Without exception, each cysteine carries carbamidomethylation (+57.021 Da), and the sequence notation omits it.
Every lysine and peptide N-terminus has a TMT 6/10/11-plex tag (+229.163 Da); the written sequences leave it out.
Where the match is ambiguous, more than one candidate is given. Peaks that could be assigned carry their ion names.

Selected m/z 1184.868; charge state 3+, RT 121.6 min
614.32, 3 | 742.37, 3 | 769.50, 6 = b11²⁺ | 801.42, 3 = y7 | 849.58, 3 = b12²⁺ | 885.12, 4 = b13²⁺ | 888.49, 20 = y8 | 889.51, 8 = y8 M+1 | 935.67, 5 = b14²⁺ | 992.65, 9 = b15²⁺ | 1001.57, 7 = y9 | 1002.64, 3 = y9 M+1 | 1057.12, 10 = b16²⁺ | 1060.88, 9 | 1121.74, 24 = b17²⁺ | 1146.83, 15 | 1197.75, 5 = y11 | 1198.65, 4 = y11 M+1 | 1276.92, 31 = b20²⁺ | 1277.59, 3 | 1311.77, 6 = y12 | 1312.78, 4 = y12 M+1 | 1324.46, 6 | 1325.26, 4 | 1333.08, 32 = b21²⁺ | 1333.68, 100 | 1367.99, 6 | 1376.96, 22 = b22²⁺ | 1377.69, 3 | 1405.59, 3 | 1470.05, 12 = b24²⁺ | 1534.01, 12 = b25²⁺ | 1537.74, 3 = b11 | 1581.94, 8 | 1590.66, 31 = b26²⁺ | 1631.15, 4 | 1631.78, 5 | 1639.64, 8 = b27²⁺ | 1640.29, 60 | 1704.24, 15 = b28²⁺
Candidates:
1. GNSYQMM[Oxidation]DHLDCATNEENPVISGEQIVQQ [0.50]
2. GNSYQM[Oxidation]MDHLDCATNEENPVISGEQIVQQ [0.45]
Protein: Signal peptide peptidase-like 2A (SPPL2A, Q8TCT8)
Protein positions: 492-520
Species: Homo sapiens

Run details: organism=Homo sapiens. The digestion used trypsin. For these measurements the instrument was Orbitrap Fusion Lumos and fragmentation was done by CID. Expect fragment mass errors of up to 0.5 m/z.